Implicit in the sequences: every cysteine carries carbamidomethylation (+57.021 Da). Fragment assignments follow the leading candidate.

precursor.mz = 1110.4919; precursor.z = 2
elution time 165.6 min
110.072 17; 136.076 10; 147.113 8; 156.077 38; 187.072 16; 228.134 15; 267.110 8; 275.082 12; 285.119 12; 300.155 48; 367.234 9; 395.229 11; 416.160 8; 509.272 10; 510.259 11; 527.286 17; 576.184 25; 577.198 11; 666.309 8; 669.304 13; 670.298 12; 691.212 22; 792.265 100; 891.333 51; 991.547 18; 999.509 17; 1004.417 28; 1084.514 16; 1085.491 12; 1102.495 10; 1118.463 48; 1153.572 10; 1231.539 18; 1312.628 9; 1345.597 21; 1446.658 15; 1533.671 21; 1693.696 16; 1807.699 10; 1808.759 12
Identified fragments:
156.08	y1 +H
285.12	y2 +E
416.16	y3 +M
576.18	y4 +C
691.21	y5 +D
792.27	y6 +T
891.33	y7 +V
1004.42	y8 +L
1118.46	y9 +N
1231.54	y10 +L
1345.60	y11 +N
1533.67	y13 +ST
1693.70	y14 +C
187.07	b2 +EG
300.16	b3 +L
527.29	b5 +LN
267.11	y2-H2O
395.23	b4-H2O
509.27	b5-H2O
510.26	b5-NH3
669.30	b6-H2O
1084.51	b10-H2O
1085.49	b10-NH3
1312.63	b12-NH3
228.13	LN internal
275.08	NC internal
110.07	imm. H
Suggested sequence: EGLLNCSTNLNLVTDCMEH
Confidence: very high, 99%
Mods: only the fixed ones
Chemical formula: C89H146N26O34S3
Calculated monoisotopic mass: 2218.9657 Da
Protein match: 17-beta-hydroxysteroid dehydrogenase type 6 (HSD17B6, O14756)
Position in protein: 252-270
Protein's organism: Homo sapiens

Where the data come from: The sample was obtained from Homo sapiens. Sample conditions: method: Q Exactive, LC-MS/MS. Precursor fragmentation: HCD.